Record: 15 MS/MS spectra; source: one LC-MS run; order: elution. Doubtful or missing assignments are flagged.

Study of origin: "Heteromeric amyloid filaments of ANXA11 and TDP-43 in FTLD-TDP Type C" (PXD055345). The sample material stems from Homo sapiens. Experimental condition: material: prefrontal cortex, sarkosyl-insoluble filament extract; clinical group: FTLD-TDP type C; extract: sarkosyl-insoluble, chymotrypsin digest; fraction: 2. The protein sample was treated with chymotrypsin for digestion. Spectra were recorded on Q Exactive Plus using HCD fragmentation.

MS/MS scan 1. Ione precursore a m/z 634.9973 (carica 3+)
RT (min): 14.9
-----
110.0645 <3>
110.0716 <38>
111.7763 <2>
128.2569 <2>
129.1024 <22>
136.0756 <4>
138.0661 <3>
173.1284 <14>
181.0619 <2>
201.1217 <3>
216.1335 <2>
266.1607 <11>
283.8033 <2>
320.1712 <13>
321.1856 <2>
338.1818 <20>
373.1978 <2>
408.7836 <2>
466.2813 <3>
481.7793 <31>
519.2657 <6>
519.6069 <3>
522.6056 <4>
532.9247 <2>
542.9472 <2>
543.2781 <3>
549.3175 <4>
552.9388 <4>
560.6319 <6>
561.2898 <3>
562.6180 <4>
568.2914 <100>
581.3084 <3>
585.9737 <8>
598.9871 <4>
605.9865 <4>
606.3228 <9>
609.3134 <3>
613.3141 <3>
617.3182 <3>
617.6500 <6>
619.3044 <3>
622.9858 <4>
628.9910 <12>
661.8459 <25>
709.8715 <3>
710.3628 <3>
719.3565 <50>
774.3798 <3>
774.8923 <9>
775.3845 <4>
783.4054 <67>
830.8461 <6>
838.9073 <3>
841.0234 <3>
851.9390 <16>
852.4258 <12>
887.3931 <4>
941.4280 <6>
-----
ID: SLHKN(deam)GSSEKREVRQF 90%
Chemical formula: C80H131N27O27
Backbone bonds with an ion: 8 of 15
Protein match: Receptor-type tyrosine-protein phosphatase S (PTPRS, Q13332)
Annotation:
568.29: y14^3+
783.41: y13^2+
719.36: y12^2+
110.07: immonium H
481.78: y7^2+
661.85: y11^2+
338.18: b3
851.94: y14^2+
173.13: a2
320.17: b3-H2O
628.99: p-H2O^3+
266.16: internal-HK
774.89: y13-NH3^2+
606.32: y15^3+ iso1
941.43: b9
605.99: y15^3+
549.32: y4
522.61: y13^3+
613.31: b11^2+
710.36: y12-H2O^2+
581.31: b5
466.28: b4
201.12: b2

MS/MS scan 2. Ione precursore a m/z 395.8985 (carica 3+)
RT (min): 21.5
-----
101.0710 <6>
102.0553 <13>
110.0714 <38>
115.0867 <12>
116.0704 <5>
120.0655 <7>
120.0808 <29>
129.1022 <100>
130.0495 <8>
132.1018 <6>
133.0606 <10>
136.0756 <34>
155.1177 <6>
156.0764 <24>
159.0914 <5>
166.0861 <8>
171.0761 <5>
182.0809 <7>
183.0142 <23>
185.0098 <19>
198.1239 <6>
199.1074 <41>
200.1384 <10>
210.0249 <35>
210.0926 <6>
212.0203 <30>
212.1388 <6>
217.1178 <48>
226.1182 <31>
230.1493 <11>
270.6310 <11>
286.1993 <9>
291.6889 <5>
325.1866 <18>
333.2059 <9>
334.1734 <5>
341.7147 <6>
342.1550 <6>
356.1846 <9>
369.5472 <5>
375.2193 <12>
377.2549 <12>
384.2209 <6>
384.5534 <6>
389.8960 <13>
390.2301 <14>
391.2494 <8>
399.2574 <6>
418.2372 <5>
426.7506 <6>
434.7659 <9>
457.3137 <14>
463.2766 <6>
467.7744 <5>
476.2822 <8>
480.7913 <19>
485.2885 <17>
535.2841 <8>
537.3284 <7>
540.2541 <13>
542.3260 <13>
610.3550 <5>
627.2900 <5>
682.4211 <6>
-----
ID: TKKVPQVSTPT 98%
Chemical formula: C52H92N14O17
Backbone bonds with an ion: 7 of 10
Protein match: Albumin (ALB, P02768)
Annotation:
217.12: y2
199.11: y2-H2O
325.19: internal-VPQ
485.29: b9^2+
457.31: b4
390.23: p-H2O^3+ iso1
102.06: y1-H2O
389.90: p-H2O^3+
230.15: b2
434.77: b8^2+
333.21: b6-NH3^2+
476.28: b9-H2O^2+
391.25: b7^2+
120.07: y1
101.07: immonium Q
341.71: b6^2+
212.14: b2-H2O
682.42: b6

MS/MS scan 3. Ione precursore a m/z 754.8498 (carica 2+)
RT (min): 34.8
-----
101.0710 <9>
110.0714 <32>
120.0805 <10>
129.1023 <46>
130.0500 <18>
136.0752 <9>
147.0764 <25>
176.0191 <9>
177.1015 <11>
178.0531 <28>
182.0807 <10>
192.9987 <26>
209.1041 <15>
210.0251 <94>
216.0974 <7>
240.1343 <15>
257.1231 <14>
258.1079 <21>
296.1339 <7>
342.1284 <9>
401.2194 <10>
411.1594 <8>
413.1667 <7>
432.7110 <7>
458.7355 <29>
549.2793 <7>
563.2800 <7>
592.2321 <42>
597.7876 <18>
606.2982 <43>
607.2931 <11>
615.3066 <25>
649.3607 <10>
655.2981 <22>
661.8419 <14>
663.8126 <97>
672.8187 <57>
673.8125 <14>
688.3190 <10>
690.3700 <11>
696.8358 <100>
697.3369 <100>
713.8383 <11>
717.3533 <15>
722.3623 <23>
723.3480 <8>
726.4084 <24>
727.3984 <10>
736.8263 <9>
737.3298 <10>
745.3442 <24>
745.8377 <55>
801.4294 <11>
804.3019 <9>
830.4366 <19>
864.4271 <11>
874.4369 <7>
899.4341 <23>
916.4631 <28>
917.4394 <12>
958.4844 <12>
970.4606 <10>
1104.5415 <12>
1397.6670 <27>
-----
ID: DYRRLPDAHSDY isolated at M+1 99%
Chemical formula: C65H94N20O22
Backbone bonds with an ion: 6 of 11
Protein match: RNA-binding protein 14 (RBM14, Q96PK6)
Annotation:
696.84: y11^2+
697.34: y11^2+ iso1
663.81: b11^2+
745.84: p-NH3^2+
606.30: b10^2+
592.23: y5
110.07: immonium H
458.74: b7^2+
916.46: b7
615.31: y10^2+
745.34: p-H2O^2+
899.43: b7-NH3
655.30: b11-NH3^2+
597.79: b10-NH3^2+
209.10: internal-AH
801.43: b6
970.46: b8-NH3
182.08: y1
401.22: b6^2+
688.32: y11-NH3^2+
136.08: immonium Y
411.16: internal-DAHS
296.13: internal-AHS

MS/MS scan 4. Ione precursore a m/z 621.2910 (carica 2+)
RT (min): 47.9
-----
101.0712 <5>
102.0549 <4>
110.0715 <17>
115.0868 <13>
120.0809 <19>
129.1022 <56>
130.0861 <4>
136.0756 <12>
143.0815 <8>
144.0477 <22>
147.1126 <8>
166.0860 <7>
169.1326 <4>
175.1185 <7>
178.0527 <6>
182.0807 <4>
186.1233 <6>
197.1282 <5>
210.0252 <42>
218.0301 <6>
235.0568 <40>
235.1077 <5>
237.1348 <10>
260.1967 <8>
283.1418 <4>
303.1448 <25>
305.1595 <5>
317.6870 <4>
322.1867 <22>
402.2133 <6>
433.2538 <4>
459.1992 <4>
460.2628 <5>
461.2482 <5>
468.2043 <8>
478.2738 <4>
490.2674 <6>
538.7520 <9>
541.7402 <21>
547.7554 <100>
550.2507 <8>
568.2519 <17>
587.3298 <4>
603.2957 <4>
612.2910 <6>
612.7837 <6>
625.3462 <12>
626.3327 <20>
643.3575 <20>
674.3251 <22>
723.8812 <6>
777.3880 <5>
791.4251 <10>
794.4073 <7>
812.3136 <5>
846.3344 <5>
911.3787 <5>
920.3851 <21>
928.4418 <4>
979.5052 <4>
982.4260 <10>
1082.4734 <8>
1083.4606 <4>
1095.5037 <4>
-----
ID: AAPRYDMDRF 99%
Chemical formula: C54H80N16O16S
Backbone bonds with an ion: 5 of 9
Protein match: NADH dehydrogenase [ubiquinone] iron-sulfur protein 7, mitochondrial (NDUFS7, O75251)
Annotation:
322.19: y2
674.33: b6
920.39: b8
541.74: y8-NH3^2+
120.08: immonium F
568.25: y4
115.09: a2
136.08: immonium Y
538.75: b9^2+
143.08: b2
550.25: y8^2+
1082.47: y8-NH3
166.09: y1
612.78: p-NH3^2+
612.29: p-H2O^2+
305.16: y2-NH3
846.33: y6

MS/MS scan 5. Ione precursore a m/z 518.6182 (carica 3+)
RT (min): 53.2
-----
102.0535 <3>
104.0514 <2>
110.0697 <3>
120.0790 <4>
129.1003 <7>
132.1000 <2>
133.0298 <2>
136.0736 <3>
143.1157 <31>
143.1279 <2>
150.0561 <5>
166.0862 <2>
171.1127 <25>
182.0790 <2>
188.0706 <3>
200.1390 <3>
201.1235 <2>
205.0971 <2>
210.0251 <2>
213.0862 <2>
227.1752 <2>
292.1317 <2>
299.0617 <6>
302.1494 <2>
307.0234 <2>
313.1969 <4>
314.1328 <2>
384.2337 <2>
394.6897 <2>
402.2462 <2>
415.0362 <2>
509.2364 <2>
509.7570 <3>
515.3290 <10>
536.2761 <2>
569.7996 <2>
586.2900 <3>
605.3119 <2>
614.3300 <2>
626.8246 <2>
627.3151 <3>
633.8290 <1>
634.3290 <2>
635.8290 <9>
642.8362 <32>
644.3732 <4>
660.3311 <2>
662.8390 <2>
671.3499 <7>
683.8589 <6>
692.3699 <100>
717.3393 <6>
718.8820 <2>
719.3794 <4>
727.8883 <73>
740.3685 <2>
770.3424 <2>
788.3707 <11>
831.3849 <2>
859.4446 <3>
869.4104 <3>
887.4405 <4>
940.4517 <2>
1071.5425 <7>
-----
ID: VAVGRPSNEELRNL 99%
Chemical formula: C65H112N22O22
Backbone bonds with an ion: 9 of 13
Protein match: Septin-11 (SEPTIN11, Q9NVA2)
Annotation:
692.37: y12^2+
727.89: y13^2+
642.84: y11^2+
143.12: a2
171.11: b2
515.33: y4
1071.54: y9
683.86: y12-NH3^2+
719.38: y13-NH3^2+
644.37: y5
313.20: internal-VGR
102.05: immonium E
536.28: y9^2+
384.23: y3-H2O
614.33: y10^2+
402.25: y3
634.33: y11-NH3^2+
718.88: y13-H2O^2+
132.10: y1
633.83: y11-H2O^2+

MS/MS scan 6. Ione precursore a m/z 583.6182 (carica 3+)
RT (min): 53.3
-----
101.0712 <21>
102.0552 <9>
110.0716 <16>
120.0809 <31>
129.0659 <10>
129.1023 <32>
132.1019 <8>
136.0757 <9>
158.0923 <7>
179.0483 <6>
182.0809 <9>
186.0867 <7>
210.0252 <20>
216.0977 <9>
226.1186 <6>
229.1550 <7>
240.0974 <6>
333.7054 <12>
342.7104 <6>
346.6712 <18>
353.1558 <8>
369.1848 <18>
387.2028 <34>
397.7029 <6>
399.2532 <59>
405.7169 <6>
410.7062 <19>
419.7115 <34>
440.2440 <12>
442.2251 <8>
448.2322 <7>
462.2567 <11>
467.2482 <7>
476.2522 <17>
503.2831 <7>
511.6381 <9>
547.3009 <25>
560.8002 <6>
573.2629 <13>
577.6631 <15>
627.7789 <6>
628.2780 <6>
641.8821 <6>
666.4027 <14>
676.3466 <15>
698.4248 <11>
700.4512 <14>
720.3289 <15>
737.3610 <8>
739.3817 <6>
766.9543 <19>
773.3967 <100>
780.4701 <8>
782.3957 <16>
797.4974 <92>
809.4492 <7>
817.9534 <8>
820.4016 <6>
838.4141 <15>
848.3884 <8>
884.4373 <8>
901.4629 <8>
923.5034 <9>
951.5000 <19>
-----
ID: GGNKESFQQPEVRLC(cam) 99%
Chemical formula: C73H117N23O25S
Backbone bonds with an ion: 8 of 14
Protein match: NAD-capped RNA hydrolase NUDT12 (NUDT12, Q9BQG2)
Annotation:
773.40: y6
387.20: y6^2+
120.08: immonium F
547.30: y4
101.07: immonium Q
676.35: y5
720.33: b7
573.26: b6
102.06: immonium E
848.39: b8
442.23: y7-H2O^2+
901.46: y7
884.44: y7-NH3
448.23: y3
179.05: y1

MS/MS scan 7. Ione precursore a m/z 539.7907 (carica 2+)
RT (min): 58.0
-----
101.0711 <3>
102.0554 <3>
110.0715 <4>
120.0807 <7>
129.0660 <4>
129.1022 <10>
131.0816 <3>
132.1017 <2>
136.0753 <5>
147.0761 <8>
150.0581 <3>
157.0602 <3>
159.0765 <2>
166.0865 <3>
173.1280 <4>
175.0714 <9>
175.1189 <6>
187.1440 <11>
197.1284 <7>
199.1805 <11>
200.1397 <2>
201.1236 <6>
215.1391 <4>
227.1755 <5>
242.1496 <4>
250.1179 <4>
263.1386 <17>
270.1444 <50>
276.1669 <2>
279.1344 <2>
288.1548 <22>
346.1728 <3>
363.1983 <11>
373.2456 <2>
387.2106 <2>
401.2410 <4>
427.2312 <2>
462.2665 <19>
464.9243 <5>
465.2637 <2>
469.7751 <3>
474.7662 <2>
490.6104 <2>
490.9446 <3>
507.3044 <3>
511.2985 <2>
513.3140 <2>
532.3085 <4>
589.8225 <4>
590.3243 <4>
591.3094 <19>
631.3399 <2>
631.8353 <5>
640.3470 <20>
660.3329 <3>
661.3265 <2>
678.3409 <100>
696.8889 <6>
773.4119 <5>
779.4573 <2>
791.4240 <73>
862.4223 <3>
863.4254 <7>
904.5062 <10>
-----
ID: SSILSEVSTR 99%
Chemical formula: C44H79N13O18
Backbone bonds with an ion: 8 of 9
Protein match: Cytoplasmic dynein 1 light intermediate chain 2 (DYNC1LI2, O43237)
Annotation:
678.34: y6
791.42: y7
270.14: b3-H2O
288.15: b3
462.27: y4
591.31: y5
363.20: y3
199.18: internal-IL-CO
904.51: y8
175.07: b2
147.08: a2
201.12: internal-SI
175.12: y1
773.41: y7-H2O
227.18: internal-IL
173.13: internal-SI-CO
401.24: b4
157.06: b2-H2O
660.33: y6-H2O
102.06: immonium E
346.17: y3-NH3
276.17: y2
387.21: y7-H2O^2+
373.25: a4

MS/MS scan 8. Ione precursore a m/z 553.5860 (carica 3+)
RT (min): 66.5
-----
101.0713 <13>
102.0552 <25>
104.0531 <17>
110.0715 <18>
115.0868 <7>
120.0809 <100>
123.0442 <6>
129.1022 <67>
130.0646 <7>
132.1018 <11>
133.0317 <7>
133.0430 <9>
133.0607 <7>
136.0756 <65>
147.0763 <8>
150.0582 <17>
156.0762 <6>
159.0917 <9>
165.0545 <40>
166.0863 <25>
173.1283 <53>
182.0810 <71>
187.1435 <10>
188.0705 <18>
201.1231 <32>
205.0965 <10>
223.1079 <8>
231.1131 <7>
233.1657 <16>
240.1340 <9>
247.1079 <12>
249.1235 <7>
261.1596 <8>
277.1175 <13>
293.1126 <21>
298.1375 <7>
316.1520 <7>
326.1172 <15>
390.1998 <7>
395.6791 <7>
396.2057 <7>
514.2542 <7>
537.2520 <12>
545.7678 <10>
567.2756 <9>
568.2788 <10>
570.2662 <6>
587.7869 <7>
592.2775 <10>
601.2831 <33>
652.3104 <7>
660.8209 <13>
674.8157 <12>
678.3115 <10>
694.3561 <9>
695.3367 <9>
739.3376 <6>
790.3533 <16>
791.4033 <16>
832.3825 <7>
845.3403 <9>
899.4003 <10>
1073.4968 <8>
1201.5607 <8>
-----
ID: SSKSPRDWEQFEY 90%
Chemical formula: C74H103N19O25
Backbone bonds with an ion: 5 of 12
Protein match: Nuclear mitotic apparatus protein 1 (NUMA1, Q14980)
Annotation:
120.08: immonium F
182.08: y1
136.08: immonium Y
601.28: b10^2+
102.06: immonium E
293.11: y2-H2O
101.07: immonium Q
674.82: b11^2+
537.25: b9^2+
592.28: b10-H2O^2+
159.09: immonium W
1201.56: b10
1073.50: b9
147.08: a2
390.20: b4
739.34: b12^2+

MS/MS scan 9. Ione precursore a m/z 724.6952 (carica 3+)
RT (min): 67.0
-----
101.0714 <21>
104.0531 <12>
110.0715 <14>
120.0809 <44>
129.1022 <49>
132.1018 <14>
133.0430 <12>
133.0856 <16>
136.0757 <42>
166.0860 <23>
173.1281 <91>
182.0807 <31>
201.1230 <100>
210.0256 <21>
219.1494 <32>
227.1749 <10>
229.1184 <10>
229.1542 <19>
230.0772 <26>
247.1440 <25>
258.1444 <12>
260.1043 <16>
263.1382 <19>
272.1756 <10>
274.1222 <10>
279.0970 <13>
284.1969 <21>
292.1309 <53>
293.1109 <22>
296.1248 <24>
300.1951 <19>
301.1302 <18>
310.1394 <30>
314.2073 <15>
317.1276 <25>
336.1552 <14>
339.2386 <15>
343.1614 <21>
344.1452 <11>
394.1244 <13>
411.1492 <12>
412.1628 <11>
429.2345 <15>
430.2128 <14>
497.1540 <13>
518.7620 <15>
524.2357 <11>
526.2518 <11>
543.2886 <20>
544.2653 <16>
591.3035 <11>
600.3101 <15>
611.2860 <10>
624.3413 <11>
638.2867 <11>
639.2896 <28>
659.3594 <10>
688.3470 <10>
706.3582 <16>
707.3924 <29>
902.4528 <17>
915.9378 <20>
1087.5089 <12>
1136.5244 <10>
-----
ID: KQASHAQLGDAYDQEIREL 35%
Annotation:
120.08: b2-H2O^2+
136.08: immonium Y
101.07: immonium Q
902.45: y7
518.76: b10^2+
132.10: y1
110.07: immonium H
659.36: y5

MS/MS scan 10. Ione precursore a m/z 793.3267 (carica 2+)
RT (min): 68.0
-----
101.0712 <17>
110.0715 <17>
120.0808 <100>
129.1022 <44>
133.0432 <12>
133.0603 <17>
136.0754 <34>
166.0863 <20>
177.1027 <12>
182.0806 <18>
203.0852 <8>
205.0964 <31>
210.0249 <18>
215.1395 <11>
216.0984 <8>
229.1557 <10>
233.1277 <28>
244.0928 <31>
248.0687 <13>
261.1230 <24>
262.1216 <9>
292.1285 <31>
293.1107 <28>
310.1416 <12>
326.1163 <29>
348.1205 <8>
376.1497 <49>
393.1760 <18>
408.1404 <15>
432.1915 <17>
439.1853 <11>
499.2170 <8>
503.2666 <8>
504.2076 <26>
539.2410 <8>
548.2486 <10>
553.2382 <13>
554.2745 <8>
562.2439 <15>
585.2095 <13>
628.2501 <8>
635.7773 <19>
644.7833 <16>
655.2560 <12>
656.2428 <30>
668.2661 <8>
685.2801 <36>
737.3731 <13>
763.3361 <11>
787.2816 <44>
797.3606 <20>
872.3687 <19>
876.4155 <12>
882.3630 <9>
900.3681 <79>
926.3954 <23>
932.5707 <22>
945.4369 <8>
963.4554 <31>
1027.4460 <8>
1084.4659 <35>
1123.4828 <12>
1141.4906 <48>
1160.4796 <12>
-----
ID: GC(cam)ETHAMLPYDQY isolated at M+1 99%
Chemical formula: C68H97N17O23S2
Backbone bonds with an ion: 8 of 12
Protein match: Glucose-6-phosphate isomerase (GPI, P06744)
Annotation:
900.37: b8
376.15: internal-PYD
787.28: b7
685.28: y5
136.08: immonium Y
292.13: y2-H2O
656.24: b6
293.11: y2-NH3
504.21: internal-PYDQ
872.37: a8
182.08: y1
110.07: immonium H
101.07: immonium Q
408.14: y3-NH3
585.21: b5
310.14: y2
1160.48: b10
133.04: immonium C(cam)
882.36: b8-H2O
628.25: a6
499.22: b9^2+
668.27: y5-NH3

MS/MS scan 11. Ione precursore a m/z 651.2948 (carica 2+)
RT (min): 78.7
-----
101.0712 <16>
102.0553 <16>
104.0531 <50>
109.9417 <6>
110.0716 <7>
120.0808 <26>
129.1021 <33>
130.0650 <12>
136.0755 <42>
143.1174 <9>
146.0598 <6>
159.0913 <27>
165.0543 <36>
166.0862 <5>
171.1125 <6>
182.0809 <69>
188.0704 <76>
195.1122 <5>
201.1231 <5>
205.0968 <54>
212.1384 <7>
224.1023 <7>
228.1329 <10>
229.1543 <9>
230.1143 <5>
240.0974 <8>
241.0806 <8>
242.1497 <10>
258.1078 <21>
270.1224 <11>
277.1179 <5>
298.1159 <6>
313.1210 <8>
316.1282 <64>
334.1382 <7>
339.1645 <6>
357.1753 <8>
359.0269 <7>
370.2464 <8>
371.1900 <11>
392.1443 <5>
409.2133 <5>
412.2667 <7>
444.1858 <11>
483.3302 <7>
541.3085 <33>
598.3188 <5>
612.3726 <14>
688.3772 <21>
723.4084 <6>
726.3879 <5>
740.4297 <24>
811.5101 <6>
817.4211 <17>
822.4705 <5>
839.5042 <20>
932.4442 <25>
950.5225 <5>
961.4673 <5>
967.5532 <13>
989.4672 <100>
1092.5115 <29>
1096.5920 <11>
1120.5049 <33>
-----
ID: RAALEFEDGMY 99%
Chemical formula: C57H84N14O19S
Backbone bonds with an ion: 7 of 10
Annotation:
989.47: b9
182.08: y1
104.05: immonium M
136.08: immonium Y
1120.50: b10
541.31: b5
1092.51: a10
120.08: immonium F
932.44: b8
688.38: b6
817.42: b7
102.06: immonium E
313.12: y2
412.27: b4
409.21: b7^2+
392.14: internal-FED
961.47: a9

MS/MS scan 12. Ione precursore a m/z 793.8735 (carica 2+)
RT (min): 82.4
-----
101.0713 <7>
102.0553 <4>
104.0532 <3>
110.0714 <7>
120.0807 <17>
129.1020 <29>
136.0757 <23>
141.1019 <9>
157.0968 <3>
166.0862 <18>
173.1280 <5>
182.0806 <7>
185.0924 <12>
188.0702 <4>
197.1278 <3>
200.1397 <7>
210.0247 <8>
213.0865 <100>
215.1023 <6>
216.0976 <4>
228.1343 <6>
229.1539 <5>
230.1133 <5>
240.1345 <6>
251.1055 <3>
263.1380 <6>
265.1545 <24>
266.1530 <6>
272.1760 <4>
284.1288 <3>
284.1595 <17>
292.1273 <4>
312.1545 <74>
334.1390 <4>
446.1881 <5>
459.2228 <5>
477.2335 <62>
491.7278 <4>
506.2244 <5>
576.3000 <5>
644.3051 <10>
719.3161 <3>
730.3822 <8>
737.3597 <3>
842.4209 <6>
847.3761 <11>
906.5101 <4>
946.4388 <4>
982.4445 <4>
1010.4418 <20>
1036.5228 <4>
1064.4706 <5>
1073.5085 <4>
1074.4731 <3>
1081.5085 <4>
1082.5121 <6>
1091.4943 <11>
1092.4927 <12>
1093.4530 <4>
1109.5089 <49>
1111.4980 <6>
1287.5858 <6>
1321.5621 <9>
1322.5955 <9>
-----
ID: AKESSSEQYVPDVF isolated at M+1 99%
Chemical formula: C70H104N16O26
Backbone bonds with an ion: 7 of 13
Protein match: Nuclear protein localization protein 4 homolog (NPLOC4, Q8TAT6)
Annotation:
213.09: internal-PD
312.15: b3-NH3
477.23: y4
1109.51: b10
265.15: y2
136.08: immonium Y
1010.44: b9
166.09: y1
120.08: immonium F
185.09: internal-PD-CO
1092.49: b10-NH3
1091.49: b10-H2O
847.38: b8
101.07: immonium Q
200.14: b2
215.10: internal-DV
1082.51: a10 iso1
263.14: internal-YV
459.22: y4-H2O
576.30: y5
102.06: immonium E
1081.51: a10
982.44: a9
292.13: internal-QY
197.13: internal-VP
719.32: b7

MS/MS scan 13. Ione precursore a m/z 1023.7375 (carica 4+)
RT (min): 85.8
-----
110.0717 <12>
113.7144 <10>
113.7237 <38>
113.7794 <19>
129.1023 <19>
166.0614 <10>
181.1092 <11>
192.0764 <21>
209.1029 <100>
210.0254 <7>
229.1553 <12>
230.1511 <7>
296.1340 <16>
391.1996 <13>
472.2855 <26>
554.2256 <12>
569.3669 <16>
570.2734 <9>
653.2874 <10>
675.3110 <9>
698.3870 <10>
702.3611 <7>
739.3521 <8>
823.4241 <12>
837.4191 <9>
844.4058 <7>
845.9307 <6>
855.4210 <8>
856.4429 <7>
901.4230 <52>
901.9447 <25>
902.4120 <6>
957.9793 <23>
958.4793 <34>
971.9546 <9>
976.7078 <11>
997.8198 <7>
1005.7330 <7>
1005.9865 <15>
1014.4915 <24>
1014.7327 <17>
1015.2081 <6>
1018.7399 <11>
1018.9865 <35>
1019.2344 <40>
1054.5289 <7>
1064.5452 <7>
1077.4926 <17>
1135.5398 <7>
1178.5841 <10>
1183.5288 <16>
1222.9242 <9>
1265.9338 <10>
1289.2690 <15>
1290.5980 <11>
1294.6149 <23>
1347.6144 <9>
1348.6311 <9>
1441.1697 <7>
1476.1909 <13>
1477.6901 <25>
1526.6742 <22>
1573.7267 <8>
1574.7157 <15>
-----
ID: AHSEEVTASQVAATKTLPN(deam)GRDALDGPAAEAEPEHSFDGL isolated at M+2 90%
Chemical formula: C173H269N49O66
Backbone bonds with an ion: 10 of 39
Protein match: Plectin (PLEC, Q15149)
Annotation:
209.10: b2
1019.23: p-NH3^4+ iso1
1018.99: p-NH3^4+
1294.61: y38^3+
1526.67: y15
1077.49: y21^2+
296.13: b3
1183.53: y23^2+
1476.19: y29^2+
110.07: immonium H
554.23: b5
181.11: a2
1290.60: y25^2+
1018.74: p-H2O^4+
653.29: b6
675.31: y6
570.27: b11^2+
855.42: b25^3+

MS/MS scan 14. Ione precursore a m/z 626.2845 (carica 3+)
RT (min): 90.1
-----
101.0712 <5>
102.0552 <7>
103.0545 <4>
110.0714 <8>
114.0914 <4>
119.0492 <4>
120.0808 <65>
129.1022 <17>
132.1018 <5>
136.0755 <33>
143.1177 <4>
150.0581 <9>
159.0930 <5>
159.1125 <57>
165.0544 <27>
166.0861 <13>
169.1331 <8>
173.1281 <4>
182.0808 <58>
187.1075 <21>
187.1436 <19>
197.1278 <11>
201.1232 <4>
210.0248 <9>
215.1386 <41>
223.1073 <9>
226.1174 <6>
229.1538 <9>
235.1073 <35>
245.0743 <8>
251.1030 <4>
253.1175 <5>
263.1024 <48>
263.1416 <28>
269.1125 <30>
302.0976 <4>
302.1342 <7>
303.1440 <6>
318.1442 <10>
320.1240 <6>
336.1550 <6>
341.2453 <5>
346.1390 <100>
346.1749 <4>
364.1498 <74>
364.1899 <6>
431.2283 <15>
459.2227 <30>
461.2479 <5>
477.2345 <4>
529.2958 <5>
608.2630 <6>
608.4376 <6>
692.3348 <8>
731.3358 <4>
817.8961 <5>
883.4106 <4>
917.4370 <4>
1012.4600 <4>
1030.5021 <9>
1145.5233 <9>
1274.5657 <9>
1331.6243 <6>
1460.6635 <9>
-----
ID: SVDFSRPQLGEDEFSY isolated at M+1 99%
Chemical formula: C83H118N20O30
Backbone bonds with an ion: 8 of 15
Protein match: Heterogeneous nuclear ribonucleoprotein U-like protein 2 (HNRNPUL2, Q1KMD3)
Annotation:
346.14: internal-EFS-H2O
364.15: internal-EFS
120.08: immonium F
182.08: y1
159.11: a2
136.08: immonium Y
459.22: b8^2+
269.11: y2
187.11: b2
1460.66: b13
692.33: b6
102.06: immonium E
302.13: b3
1331.62: b12
101.07: immonium Q
251.10: y2-H2O
302.10: internal-GED

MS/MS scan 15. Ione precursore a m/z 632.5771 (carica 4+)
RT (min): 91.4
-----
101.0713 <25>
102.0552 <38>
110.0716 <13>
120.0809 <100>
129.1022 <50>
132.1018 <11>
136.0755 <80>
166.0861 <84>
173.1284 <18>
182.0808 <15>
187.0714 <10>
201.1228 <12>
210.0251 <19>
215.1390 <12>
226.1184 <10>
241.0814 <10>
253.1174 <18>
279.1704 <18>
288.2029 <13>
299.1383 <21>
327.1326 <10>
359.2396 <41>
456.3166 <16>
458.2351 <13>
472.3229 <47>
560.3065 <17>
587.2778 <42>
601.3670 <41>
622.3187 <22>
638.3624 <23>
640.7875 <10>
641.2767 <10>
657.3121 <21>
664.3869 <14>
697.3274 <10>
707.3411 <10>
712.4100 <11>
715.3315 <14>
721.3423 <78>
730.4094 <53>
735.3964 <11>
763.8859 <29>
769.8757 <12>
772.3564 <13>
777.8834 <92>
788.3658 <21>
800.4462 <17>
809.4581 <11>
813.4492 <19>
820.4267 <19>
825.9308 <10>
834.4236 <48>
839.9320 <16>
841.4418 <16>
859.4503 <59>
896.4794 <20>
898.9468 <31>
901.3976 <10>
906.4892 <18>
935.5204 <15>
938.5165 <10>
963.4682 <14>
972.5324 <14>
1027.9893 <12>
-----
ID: RAETEQGEQQRQLLEEELARL isolated at M+1 99%
Chemical formula: C104H176N34O39
Backbone bonds with an ion: 15 of 20
Protein match: Plectin (PLEC, Q15149)
Annotation:
777.88: b13^2+
721.34: b12^2+
859.45: y7
730.41: y6
834.42: b14^2+
472.32: y4
587.28: b5
601.37: y5
359.24: y3
102.06: immonium E
898.95: b15^2+
101.07: immonium Q
657.31: b11^2+
813.45: y13^2+
906.49: y15^2+
841.44: y7-H2O
715.33: b6
963.47: b16^2+
972.53: y8
772.36: b7
458.24: b4
288.20: y2
1027.99: b17^2+
132.10: y1
901.40: b8
697.33: b6-H2O
187.07: internal-GE